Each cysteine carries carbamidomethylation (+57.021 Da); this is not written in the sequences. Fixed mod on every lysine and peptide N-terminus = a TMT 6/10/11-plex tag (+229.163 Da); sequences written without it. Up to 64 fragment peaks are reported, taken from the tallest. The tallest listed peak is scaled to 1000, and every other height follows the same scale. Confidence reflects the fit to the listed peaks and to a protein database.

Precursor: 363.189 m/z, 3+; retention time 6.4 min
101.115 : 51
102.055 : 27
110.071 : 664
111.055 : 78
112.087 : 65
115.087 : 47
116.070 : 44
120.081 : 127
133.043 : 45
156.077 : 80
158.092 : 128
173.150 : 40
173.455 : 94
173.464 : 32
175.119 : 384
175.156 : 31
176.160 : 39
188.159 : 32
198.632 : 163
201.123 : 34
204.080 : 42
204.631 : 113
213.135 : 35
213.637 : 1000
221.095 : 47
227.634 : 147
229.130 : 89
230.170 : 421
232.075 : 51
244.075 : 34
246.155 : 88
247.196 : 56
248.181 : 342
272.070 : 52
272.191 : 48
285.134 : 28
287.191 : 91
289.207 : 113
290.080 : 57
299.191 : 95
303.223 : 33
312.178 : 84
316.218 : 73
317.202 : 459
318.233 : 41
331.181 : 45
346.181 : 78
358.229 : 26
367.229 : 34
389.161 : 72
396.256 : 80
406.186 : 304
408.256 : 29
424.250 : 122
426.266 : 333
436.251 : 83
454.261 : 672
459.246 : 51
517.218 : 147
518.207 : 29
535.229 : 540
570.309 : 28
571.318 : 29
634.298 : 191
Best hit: SHVECAR - 99%
Modified residues: only the fixed ones
Monoisotopic mass: 1086.5443 Da
Matched intensity: 60%
Protein match: WD40 repeat-containing protein SMU1 (SMU1, Q2TAY7)
Position in protein: 215-221
Taxon: Homo sapiens
Ions assigned:
102.055 → E immonium
110.071 → H immonium
112.087 → R-NH3 immonium
133.043 → C(cam) immonium
158.092 → y1-NH3
175.119 → y1
204.080 → int(CA-CO)
227.634 → b2^2
229.130 → y2-NH3
230.170 → whole tag
232.075 → int(CA)
246.155 → y2
272.070 → int(EC-H2O)
289.207 → a1
290.080 → int(EC)
317.202 → b1
389.161 → y3-NH3
406.186 → y3
426.266 → a2
436.251 → b2-H2O
454.261 → b2
517.218 → y4-H2O
518.207 → y4-NH3
535.229 → y4
634.298 → y5

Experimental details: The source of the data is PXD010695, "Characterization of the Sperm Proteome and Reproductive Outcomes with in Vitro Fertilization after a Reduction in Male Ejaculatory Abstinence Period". The sample was sourced from Homo sapiens. Proteins were cut into peptides with trypsin. Fragmentation was carried out by HCD, with Orbitrap Fusion as the instrument.